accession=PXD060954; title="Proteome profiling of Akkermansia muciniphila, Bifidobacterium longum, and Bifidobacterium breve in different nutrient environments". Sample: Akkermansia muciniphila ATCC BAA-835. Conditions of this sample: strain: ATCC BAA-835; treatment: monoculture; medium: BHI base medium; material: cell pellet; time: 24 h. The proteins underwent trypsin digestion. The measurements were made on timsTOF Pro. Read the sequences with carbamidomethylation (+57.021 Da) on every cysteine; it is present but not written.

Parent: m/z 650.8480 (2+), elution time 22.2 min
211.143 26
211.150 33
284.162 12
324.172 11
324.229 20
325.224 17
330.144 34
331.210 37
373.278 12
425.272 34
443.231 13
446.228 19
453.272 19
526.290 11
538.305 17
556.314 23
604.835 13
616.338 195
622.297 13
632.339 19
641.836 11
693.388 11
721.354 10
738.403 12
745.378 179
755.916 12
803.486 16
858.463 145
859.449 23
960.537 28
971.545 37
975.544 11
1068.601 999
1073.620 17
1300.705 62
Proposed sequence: TMPLLEGLDGVR
Match probability: 99%
Modifications: none | Calculated mass: 1299.6857 Da | Cleavages seen: 7 of 11 | Source protein: Tyrosine--tRNA ligase (Amuc_0140, B2ULU0) | Residues whose order the peaks leave open: T1-M2, G7-L8, G10-R12
Peak annotations: int(PL) = 211.14; int(PLL) = 324.23; b3 = 330.14; y3 = 331.21; b4 = 443.23; y4 = 446.23; y10-17(2+) = 526.29; b5-18 = 538.31; b5 = 556.31; y6 = 616.34; precursor-18(2+) = 641.84; y7 = 745.38; y8 = 858.46; y9 = 971.55; y10 = 1068.60